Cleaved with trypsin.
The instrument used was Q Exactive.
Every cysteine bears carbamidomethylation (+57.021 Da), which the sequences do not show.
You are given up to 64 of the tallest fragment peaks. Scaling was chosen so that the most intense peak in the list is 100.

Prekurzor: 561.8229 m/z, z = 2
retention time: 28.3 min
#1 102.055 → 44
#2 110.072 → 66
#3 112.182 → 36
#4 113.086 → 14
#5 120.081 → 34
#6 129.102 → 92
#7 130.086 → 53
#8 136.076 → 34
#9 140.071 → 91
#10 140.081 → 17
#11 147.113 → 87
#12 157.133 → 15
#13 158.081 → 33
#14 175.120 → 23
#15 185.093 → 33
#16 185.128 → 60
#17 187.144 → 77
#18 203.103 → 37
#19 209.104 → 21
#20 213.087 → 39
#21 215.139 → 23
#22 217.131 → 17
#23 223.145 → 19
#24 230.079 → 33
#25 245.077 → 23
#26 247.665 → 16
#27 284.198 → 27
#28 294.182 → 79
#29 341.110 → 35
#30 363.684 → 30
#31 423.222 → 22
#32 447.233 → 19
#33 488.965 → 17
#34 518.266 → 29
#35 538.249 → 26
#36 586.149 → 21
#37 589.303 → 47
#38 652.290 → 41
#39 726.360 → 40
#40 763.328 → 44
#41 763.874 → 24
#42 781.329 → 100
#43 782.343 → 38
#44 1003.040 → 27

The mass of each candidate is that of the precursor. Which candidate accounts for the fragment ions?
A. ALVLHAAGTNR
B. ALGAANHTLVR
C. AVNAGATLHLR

A, i.e. ALVLHAAGTNR. Count the b and y ions that match: 8 for A, 2 for B and 1 for C.

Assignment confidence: 0.99
Ions assigned: Imm-H (110.07) | a2 (157.13) | y1 (175.12) | b2 (185.13) | b3 (284.20) | b6-H2O^2+ (294.18) | y7^2+ (363.68) | y4 (447.23) | y5 (518.27) | y6 (589.30) | y7 (726.36)